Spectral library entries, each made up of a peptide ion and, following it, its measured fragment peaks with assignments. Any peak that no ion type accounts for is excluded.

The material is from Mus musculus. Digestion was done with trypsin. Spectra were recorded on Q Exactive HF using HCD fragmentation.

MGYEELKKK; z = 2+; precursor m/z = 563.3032
84.045	87 = imm E-H2O
84.081	667 = imm K-NH3
86.097	287 = imm L/I
104.053	666 = imm M
129.102	999 = y1-H2O
130.087	226 = y1-NH3
136.076	734 = imm Y
147.113	575 = y1
161.074	126 = a2
189.069	197 = b2
257.197	115 = y2-H2O
275.207	189 = y2
293.115	109 = internal-YE
352.133	132 = b3
403.304	113 = y3
469.274	250 = y7 2+
488.782	138 = y8-H2O 2+
497.780	367 = y8 2+
516.390	127 = y4
554.291	188 = parent-H2O 2+
645.428	230 = y5
774.474	332 = y6
937.536	138 = y7
994.554	390 = y8
Match probability: 0.99

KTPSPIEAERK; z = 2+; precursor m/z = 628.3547
129.102	969 = y1-H2O
130.087	72 = y1-NH3
147.113	91 = y1
157.097	91 = internal-PS-CO
185.092	153 = internal-PS
199.108	57 = internal-TP
212.139	167 = b2-H2O
230.150	185 = b2
303.213	53 = y2
421.740	541 = y7 2+
465.257	189 = y8 2+
503.294	64 = y4
513.782	592 = y9 2+
555.301	109 = b10 2+
564.307	202 = y10 2+
619.347	242 = parent-H2O 2+
632.334	104 = y5
745.424	48 = y6
842.473	429 = y7
929.503	151 = y8
1026.557	999 = y9
1127.602	122 = y10
Match probability: 0.99

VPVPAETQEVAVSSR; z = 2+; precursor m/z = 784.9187
141.102	50 = internal-PA-CO
169.098	92 = internal-PA
169.134	233 = a2
175.119	30 = y1
197.129	567 = b2
296.197	138 = b3
298.140	85 = internal-PAE
349.183	98 = y3
399.187	34 = internal-PAET
448.255	51 = y4
519.289	100 = y5
527.245	24 = internal-PAETQ
618.360	79 = y6
628.316	69 = y12-H2O 2+
637.323	595 = y12 2+
656.286	32 = internal-PAETQE
686.857	50 = y13 2+
735.388	31 = y14 2+
747.402	103 = y7
875.458	90 = y8
976.506	201 = y9
1105.550	139 = y10
1176.586	125 = y11
1255.618	24 = y12-H2O
1273.640	999 = y12
1372.711	153 = y13
Match probability: 0.99

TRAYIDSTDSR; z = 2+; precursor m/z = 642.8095
158.092	46 = y1-NH3
175.118	112 = y1
241.129	72 = b2-NH3
258.155	61 = b2
262.150	999 = y2
634.294	40 = parent-NH3 2+
680.281	57 = y6
720.364	255 = b6
1023.472	666 = b9
1027.463	115 = y9
Match probability: 0.99